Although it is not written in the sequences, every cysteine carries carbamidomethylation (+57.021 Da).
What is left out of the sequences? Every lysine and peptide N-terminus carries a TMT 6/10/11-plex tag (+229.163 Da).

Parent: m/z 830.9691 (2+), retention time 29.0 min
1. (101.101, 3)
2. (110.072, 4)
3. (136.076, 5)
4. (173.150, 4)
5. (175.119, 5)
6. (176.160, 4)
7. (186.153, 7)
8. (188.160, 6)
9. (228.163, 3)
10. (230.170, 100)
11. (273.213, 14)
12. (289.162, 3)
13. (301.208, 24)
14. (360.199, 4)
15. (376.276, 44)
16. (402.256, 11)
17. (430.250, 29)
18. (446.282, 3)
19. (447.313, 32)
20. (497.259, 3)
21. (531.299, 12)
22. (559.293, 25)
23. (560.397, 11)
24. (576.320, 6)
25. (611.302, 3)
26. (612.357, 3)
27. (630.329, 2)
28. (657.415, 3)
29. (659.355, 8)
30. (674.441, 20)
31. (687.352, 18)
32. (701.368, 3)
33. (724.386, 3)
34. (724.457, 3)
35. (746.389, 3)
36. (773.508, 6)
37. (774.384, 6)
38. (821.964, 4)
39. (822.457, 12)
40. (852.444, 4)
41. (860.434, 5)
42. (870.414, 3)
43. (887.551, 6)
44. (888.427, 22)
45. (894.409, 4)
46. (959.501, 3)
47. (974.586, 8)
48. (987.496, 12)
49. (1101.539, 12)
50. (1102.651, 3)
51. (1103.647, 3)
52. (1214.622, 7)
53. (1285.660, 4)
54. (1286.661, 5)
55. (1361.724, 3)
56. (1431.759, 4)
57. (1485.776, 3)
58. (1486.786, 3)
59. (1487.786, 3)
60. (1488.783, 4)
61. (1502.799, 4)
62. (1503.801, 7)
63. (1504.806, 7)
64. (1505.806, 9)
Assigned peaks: 376.276 y1+ +K; 447.313 y2+ +A; 560.397 y3+ +L; 674.441 y4+ +N; 773.508 y5+ +V; 887.551 y6+ +N; 974.586 y7+ +S; 1102.651 y8+ +Q; 301.208 b1+ +A; 430.250 b2+ +E; 559.293 b3+ +E; 687.352 b4+ +Q; 774.384 b5+ +S; 888.427 b6+ +N; 987.496 b7+ +V; 1101.539 b8+ +N; 1214.622 b9+ +L; 1285.660 b10+ +A; 657.415 y4-NH3+; 870.414 b6-H2O+; 273.213 a1+; 402.256 a2+; 531.299 a3+; 659.355 a4+; 746.389 a5+; 860.434 a6+; 959.501 a7+; 821.964 prec-H2O++; 822.457 prec-NH3++; 230.170 tag ion; 1103.647 y8+ iso1; 1286.661 b10+ iso1
Match: AEEQSNVNLAK
How sure: 99%
Theoretical neutral mass: 1659.9197 Da; Explained intensity: 79%; Bond coverage: 10 of 10; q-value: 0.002; Measured neutral mass: 1659.924 Da; Specificity: one end was not made by the enzyme; Stretches of unproven order: none

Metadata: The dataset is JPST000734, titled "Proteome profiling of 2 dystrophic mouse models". The sample material stems from Mus musculus. Conditions of this sample: strain: C57BL/6 background; material: tibialis anterior muscle; health: mixed: healthy and Duchenne muscular dystrophy models; time: 80 weeks of age; multiplexed genotypes: wild type, mdx, mdx52 (3 mice each); fraction: IEF fraction 47. Digested with trypsin. Tandem mass spectra were obtained on Q Exactive by means of HCD fragmentation.